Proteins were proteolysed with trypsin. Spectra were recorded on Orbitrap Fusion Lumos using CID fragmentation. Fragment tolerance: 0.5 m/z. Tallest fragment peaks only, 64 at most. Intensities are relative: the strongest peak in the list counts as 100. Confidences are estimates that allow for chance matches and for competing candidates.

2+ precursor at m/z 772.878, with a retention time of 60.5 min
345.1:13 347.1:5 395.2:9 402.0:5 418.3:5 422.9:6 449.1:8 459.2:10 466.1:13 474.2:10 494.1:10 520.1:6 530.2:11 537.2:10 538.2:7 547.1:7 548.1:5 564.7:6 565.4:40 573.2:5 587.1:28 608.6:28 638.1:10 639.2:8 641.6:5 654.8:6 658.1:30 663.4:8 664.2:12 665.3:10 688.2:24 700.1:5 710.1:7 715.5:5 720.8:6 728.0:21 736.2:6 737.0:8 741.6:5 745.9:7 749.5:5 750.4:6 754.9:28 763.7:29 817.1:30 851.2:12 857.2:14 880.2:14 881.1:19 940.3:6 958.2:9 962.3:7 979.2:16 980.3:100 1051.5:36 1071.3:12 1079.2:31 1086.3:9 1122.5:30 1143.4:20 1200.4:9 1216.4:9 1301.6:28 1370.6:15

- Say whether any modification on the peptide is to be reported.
  No reportable modification.

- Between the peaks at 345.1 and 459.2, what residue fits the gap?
  Gap of 114.1 observed, consistent with residue mass 114.0 for asparagine (N).

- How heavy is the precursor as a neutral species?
  First m/z − 1.00728, then × 2: 1543.741 Da.

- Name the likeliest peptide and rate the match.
  FAGFAAYETGANGIR (0.99)

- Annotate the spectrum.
  980.3  y9
565.4  b6
1051.5  y10
817.1  y8
1122.5  y11
763.7  p-18(2+)
587.1  y6
688.2  y7
728.0  b7
1370.6  b14
857.2  b8
345.1  y3
466.1  a5
530.2  y5
537.2  a6
459.2  y4
494.1  b5
1200.4  b12
958.2  b9
1086.3  b11
962.3  y9-18
547.1  b6-18
710.1  b7-18
940.3  b9-18
654.8  y13-18(2+)
422.9  b4
700.1  a7

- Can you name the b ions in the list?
  b4, b5, b6, b7, b8, b9, b11, b12 and b14.